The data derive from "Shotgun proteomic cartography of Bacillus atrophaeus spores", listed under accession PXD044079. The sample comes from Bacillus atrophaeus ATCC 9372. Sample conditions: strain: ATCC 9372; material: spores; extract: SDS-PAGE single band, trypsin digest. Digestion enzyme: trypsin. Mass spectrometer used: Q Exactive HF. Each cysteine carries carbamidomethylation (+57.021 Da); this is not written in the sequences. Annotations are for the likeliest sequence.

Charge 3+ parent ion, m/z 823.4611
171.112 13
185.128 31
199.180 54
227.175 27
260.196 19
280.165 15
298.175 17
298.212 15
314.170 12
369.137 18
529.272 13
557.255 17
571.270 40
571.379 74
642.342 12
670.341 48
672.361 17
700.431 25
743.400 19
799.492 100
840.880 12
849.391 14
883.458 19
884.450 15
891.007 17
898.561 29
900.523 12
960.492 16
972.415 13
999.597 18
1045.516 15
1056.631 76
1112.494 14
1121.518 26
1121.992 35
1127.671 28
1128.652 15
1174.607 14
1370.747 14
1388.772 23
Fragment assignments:
260.20	y2 +LK
571.38	y5 +PTI
700.43	y6 +E
799.49	y7 +V
898.56	y8 +V
999.60	y9 +T
1056.63	y10 +G
1127.67	y11 +A
1388.77	y14 +GGF
185.13	b2 +AI
314.17	b3 +E
571.27	b6 +EGA
670.34	b7 +V
1370.75	y14-H2O
891.01	y18-H2O^2
642.34	a7
171.11	int(AV)
199.18	int(IL-CO)
227.18	int(IL)
280.17	int(PVT-H2O)
298.18	int(PVT)
Rank 1: AIEEGAVPVTLGGFAGTVVEPTILK, 99%
PTMs: none
Molecular formula: C113H186N26O35
Calculated monoisotopic mass: 2467.3574 Da
Error: +1.7 ppm
Explained intensity: 68%
Cleavages seen: 13 of 24
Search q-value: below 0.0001
Taxon: Bacillus atrophaeus